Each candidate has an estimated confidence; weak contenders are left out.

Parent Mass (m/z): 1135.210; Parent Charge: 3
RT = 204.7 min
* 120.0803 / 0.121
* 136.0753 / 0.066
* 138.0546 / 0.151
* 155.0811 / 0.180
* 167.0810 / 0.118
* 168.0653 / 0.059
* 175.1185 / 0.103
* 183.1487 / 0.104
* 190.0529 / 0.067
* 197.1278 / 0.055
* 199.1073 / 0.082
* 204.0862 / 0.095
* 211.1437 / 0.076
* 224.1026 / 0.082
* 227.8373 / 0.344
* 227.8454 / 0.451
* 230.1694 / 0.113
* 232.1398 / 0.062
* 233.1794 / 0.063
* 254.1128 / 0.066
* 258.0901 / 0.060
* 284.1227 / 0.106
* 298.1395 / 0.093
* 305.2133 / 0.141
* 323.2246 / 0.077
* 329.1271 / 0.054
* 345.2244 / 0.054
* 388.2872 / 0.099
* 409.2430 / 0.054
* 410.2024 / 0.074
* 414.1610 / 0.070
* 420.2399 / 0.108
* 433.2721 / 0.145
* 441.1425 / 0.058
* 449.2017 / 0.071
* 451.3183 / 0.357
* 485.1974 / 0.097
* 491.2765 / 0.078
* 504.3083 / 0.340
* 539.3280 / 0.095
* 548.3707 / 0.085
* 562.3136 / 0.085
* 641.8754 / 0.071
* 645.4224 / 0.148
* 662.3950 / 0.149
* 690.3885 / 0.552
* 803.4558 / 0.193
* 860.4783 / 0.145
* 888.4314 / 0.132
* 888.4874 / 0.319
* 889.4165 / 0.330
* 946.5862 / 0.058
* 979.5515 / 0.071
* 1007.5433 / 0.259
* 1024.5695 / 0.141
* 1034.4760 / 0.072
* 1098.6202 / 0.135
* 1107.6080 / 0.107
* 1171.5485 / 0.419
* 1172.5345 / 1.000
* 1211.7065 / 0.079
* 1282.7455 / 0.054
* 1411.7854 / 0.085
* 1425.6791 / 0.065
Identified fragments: 175.1185 y1+ +R | 232.1398 y2+ +G | 345.2244 y3+ +L | 888.4314 y8+ | 1171.5485 y11+ +PGE | 433.2721 b2+ +[+304.2071]-GA | 504.3083 b3+ +A | 690.3885 b4+ +W | 888.4874 b6+ +PT | 1098.6202 b8+ +PI | 1211.7065 b9+ +L | 1282.7455 b10+ +A | 1411.7854 b11+ +E | 662.3950 a4+ | 284.1227 int. PGE | 329.1271 int. PC[+57.0215]A | 409.2430 int. PTPI | 305.2133 intact tag
First choice: [+304.2071]-GAAWPTPILAESQADS[+79.9663]PGVPGEPC[+57.0215]AQSLGR
Confidence: favoured
Alternatives: [+304.2071]-GAAWPTPILAES[+79.9663]QADSPGVPGEPC[+57.0215]AQSLGR [outside chance]
Too few site-determining ions to place the modification firmly.
From protein: Zinc finger and SCAN domain-containing protein 10 (ZSCAN10, Q96SZ4); Location: 281-310; Protein's organism: Homo sapiens

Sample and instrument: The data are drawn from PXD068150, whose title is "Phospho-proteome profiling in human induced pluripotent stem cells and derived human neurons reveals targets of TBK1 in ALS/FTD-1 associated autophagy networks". The sample under study is from Homo sapiens. Sample details: method: TMTpro 18-plex, Orbitrap HCD MS2. The digestion used trypsin. These are HCD spectra.